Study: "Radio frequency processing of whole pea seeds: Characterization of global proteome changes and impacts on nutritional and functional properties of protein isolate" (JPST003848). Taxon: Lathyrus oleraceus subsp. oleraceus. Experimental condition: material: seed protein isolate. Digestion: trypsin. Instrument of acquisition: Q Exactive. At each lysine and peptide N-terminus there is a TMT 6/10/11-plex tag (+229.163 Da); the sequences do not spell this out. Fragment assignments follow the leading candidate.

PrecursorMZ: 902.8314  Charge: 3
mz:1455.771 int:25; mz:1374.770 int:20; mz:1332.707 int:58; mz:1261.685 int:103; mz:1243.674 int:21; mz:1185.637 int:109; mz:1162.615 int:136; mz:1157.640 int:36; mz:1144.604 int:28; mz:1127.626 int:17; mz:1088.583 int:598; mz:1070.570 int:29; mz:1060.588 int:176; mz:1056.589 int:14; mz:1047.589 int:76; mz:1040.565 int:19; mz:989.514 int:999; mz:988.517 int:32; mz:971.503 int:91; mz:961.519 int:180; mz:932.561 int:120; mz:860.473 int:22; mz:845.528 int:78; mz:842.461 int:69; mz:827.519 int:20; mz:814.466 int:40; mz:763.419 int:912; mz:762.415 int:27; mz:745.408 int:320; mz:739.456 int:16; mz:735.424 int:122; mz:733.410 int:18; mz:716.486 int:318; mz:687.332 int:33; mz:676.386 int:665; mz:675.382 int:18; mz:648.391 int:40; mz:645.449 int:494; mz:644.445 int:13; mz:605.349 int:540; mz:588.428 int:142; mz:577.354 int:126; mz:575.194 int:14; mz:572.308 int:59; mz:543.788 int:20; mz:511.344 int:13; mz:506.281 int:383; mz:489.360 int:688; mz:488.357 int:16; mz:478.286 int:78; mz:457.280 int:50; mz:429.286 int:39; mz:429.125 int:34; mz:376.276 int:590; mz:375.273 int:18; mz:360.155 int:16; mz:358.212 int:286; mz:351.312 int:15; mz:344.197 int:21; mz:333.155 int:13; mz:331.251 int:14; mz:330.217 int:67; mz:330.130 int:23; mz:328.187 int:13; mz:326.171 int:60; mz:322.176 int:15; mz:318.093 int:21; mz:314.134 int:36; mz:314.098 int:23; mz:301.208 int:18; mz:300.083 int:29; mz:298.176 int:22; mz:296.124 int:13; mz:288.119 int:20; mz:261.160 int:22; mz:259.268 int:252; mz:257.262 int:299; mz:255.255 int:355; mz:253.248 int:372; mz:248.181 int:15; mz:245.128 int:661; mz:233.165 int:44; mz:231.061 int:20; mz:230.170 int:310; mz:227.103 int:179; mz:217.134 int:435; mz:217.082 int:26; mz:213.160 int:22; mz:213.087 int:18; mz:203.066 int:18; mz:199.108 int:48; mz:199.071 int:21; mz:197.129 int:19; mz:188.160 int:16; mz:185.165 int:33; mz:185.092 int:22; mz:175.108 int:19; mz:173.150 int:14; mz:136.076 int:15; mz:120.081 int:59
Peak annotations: 376.276 y1 | 489.360 y2 | 588.428 y3 | 645.449 y4 | 716.486 y5 | 845.528 y6 | 932.561 y7 | 1047.589 y8 | 1162.615 y9 | 1261.685 y10 | 1374.770 y11 | 506.281 b2 | 605.349 b3 | 676.386 b4 | 763.419 b5 | 860.473 b6 | 989.514 b7 | 1088.583 b8 | 1185.637 b9 | 1332.707 b10 | 827.519 y6-H2O | 1144.604 y9-H2O | 1243.674 y10-H2O | 745.408 b5-H2O | 842.461 b6-H2O | 971.503 b7-H2O | 1070.570 b8-H2O | 478.286 a2 | 577.354 a3 | 648.391 a4 | 735.424 a5 | 961.519 a7 | 1060.588 a8 | 1157.640 a9 | 185.092 int(SP) | 185.165 int(IV-CO) | 197.129 int(VP) | 199.071 int(SE-H2O) | 199.108 int(PE-CO) | 203.066 int(DS) | 213.160 int(IV) | 217.082 int(SE) | 217.134 int(PF-CO) | 227.103 int(PE) | 231.061 int(DD) | 233.165 int(FI-CO) | 245.128 int(PF) | 261.160 int(FI) | 288.119 int(SEA) | 296.124 int(SPE-H2O) | 300.083 int(DDS-H2O) | 314.134 int(SPE) | 318.093 int(DDS) | 326.171 int(PEV) | 328.187 int(IVD) | 330.130 int(VDD) | 344.197 int(VPF) | 358.212 int(PFI) | 457.280 int(VPFI) | 572.308 int(PFIVD) | 687.332 int(PFIVDD) | 120.081 imm. F | 230.170 whole tag
Peptide candidates:
  EFVASPEVPFIVDDSEAGVLK - 0.99
Molecular formula: C119[13C]8H198N24[15N]2O38; Calculated mass: 2705.4569 Da; Mass error: +5.7 ppm; Share of listed intensity explained: 85%; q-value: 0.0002; Precursor neutral mass: 2705.472 Da